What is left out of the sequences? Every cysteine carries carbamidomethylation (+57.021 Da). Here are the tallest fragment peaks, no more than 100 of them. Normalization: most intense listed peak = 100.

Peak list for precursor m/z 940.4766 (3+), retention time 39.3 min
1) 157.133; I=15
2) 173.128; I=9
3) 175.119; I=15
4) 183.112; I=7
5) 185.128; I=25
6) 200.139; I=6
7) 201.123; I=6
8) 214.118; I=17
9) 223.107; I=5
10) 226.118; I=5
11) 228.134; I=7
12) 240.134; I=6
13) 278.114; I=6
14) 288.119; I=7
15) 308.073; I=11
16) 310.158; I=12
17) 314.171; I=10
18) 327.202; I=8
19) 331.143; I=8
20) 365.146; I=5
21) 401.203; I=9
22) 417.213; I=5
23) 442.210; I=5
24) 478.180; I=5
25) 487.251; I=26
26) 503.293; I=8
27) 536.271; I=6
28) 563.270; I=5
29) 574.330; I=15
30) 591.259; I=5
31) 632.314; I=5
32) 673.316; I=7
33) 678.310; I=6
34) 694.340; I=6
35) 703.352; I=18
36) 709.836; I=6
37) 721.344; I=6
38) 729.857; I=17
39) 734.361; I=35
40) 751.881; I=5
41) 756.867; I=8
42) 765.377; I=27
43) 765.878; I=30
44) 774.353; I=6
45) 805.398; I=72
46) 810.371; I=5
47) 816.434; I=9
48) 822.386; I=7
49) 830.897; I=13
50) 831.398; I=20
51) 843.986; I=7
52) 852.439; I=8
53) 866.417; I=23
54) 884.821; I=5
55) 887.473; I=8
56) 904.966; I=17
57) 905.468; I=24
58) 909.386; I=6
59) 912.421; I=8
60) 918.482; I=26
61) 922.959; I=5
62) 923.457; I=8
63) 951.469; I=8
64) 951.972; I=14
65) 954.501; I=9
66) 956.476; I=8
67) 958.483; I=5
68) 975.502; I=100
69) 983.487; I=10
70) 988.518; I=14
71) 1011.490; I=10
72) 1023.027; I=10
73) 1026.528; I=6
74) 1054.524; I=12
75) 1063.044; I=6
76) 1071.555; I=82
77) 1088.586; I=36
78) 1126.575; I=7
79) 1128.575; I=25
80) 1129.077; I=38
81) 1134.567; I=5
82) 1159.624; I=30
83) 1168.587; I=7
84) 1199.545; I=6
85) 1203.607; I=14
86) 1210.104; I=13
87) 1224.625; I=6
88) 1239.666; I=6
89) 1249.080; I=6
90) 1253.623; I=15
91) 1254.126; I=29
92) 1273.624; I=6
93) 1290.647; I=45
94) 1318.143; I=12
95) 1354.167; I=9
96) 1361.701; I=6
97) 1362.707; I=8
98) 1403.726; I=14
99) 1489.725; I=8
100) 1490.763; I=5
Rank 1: LAESYNPHVRYGAAMALGIACAGTGLR
Conf.: confident, 99%
Alternatives: none
Mods: only the fixed ones
Elemental formula: C122H195N37O36S2
Monoisotopic mass: 2818.4007 Da
Error: +2.6 ppm
Explained intensity: 69%
Cleavages seen: 20 of 26
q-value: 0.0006
Organism: Drosophila melanogaster
Specificity: one end was not made by the enzyme
Order taken from the database: L1-A2, R10-G12, G23-L26
Assigned peaks:
y1 175.119
y5 503.293
y6 574.330
y7 734.361
y8 805.398
y9 918.482
y10 975.502
y11 1088.586
y12 1159.624
y14 1361.701
y18 2+ 904.966
y19 2+ 954.501
y20 2+ 1023.027
y21 2+ 1071.555
y22 2+ 1128.575
y23 2+ 1210.104
y24 2+ 1253.623
y25 2+ 1318.143
b2 185.128
b3 314.171
b4 401.203
b6 678.310
b8 912.421
b9 1011.490
b12 2+ 694.340
b13 2+ 729.857
b14 2+ 765.377
b15 2+ 830.897
b16 2+ 866.417
b17 2+ 922.959
b18 2+ 951.469
y10-NH3 958.483
y21-NH3 2+ 1063.044
b13-NH3 2+ 721.344
b14-NH3 2+ 756.867
b15-NH3 2+ 822.386
a2 157.133
a9 983.487
int(YN) 278.114
int(AES) 288.119
int(GAAM) 331.143
int(SYN) 365.146
b14 2+ 13C 765.878
b15 2+ 13C 831.398
y18 2+ 13C 905.468
b17 2+ 13C 923.457
b18 2+ 13C 951.972
y22 2+ 13C 1129.077
y24 2+ 13C 1254.126
y14 13C 1362.707

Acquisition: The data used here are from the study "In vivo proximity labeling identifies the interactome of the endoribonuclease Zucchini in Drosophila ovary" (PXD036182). Source species: Drosophila melanogaster. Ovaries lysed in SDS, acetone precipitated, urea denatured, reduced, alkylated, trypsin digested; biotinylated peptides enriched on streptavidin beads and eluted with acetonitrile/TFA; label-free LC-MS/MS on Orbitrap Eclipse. Conditions of this sample: material: ovary; genotype: transgenic Zucchini-TurboID; treatment: bait: Zucchini-TurboID; extract: streptavidin-enriched biotinylated peptides. Proteins were digested with trypsin. Mass spectrometer Orbitrap Eclipse, fragmentation HCD.